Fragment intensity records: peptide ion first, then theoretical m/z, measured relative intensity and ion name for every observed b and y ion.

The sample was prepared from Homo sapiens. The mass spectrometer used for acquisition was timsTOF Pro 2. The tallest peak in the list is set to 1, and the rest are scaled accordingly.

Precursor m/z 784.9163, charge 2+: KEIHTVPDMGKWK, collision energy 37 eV
258.145:0.338 b2,
333.192:1.000 y2,
371.229:0.556 b3,
508.288:0.887 b4,
518.309:0.398 y4,
649.349:0.639 y5,
708.404:0.880 b6,
861.429:0.819 y7,
920.484:0.744 b8,
960.497:0.722 y8,
1061.545:0.466 y9,
1236.641:0.504 b11

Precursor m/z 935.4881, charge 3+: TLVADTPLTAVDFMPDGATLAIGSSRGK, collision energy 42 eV
215.139:0.293 b2,
296.164:0.586 y6++,
314.207:0.654 b3,
385.245:0.782 b4,
500.271:0.602 b5,
591.321:0.721 y6,
601.319:0.346 b6,
698.372:0.737 b7,
704.405:0.068 y7,
730.880:0.714 y15++,
775.442:0.210 y8,
911.462:0.834 y18++,
997.504:0.489 y20++,
1102.573:0.880 y22++,
1153.096:0.609 y23++,
1197.636:0.962 b12,
1210.610:1.000 y24++,
1232.659:0.767 y13,
1246.129:0.677 y25++,
1295.663:0.662 y26++

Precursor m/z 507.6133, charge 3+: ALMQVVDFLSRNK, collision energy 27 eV
316.169:0.626 b3,
440.238:0.467 y7++,
489.772:0.764 y8++,
504.289:0.209 y4,
539.306:0.456 y9++,
543.296:0.368 b5,
603.336:0.983 y10++,
617.373:0.808 y5,
668.856:0.450 y11++,
725.398:0.929 y12++,
764.441:0.330 y6,
879.468:1.000 y7,
978.537:0.494 y8,
1077.605:0.917 y9,
1205.664:0.522 y10

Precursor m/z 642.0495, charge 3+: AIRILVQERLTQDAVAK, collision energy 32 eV
218.150:0.117 y2,
317.218:0.185 y3,
388.255:0.273 y4,
501.291:0.247 y9++,
540.338:0.217 b9++,
567.398:0.166 b5,
596.880:0.330 b10++,
631.341:0.194 y6,
647.404:0.226 b11++,
666.466:0.153 b6,
711.433:0.023 b12++,
732.389:0.077 y7,
768.946:1.000 b13++,
792.459:0.122 y14++,
794.525:0.141 b7,
804.465:0.356 b14++,
845.473:0.220 y8,
853.999:0.712 b15++,
889.518:0.279 b16++,
923.567:0.102 b8,
927.052:0.045 y16++,
1258.675:0.154 y11

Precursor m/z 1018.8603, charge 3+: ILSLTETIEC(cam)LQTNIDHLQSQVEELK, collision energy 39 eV
314.207:0.646 b3,
427.292:0.454 b4,
528.339:0.546 b5,
657.382:0.454 b6,
1028.012:1.000 y17++,
1112.070:0.624 b19++,
1199.600:0.603 y20++,
1264.121:0.482 y21++,
1314.645:0.702 y22++,
1414.703:0.213 y24++

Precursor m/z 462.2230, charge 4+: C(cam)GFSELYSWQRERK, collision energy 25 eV
303.214:0.168 y2,
365.128:0.225 b3,
432.257:0.101 y3,
451.751:0.288 y6++,
452.160:0.084 b4,
495.267:0.285 y7++,
576.799:1.000 y8++,
581.202:0.242 b5,
633.341:0.324 y9++,
694.286:0.225 b6,
850.386:0.117 b13++

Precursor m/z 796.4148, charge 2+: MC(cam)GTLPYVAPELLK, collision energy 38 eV
292.078:0.251 b2,
349.100:0.538 b3,
450.148:1.000 b4,
563.232:0.713 b5,
599.376:0.513 y5,
670.413:0.332 y6,
769.482:0.915 y7,
922.416:0.377 b8,
932.545:0.382 y8,
993.453:0.231 b9,
1029.598:0.879 y9,
1142.682:0.281 y10,
1243.730:0.161 y11,
1300.751:0.146 y12,
1460.782:0.196 y13

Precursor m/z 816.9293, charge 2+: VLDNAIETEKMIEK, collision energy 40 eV
276.155:0.792 y2,
328.187:1.000 b3,
389.239:0.858 y3,
513.267:0.558 b5,
520.280:0.700 y4,
626.351:0.492 b6,
648.375:0.900 y5,
755.393:0.708 b7,
777.417:0.533 y6,
878.465:0.792 y7,
985.484:0.950 b9,
1007.508:0.717 y8,
1120.592:0.517 y9,
1244.619:0.425 b11,
1305.672:0.092 y11

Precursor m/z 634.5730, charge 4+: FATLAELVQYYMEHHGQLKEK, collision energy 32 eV
420.240:0.598 y7++,
433.245:0.249 b4,
488.770:0.502 y8++,
504.282:0.288 b5,
553.291:0.625 y9++,
618.811:0.489 y10++,
633.324:0.284 b6,
700.343:0.389 y11++,
702.414:0.114 y6,
746.408:0.485 b7,
781.875:0.410 y12++,
839.473:0.314 y7,
845.904:1.000 y13++,
895.438:0.375 y14++,
976.532:0.297 y8,
1016.501:0.367 y16++,
1052.020:0.472 y17++,
1236.615:0.249 y10

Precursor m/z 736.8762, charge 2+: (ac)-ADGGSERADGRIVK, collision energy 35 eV
286.103:0.623 b3,
572.388:1.000 y5,
687.415:0.425 y6,
715.301:0.233 b7,
786.338:0.404 b8,
901.365:0.493 b9,
1114.487:0.240 b11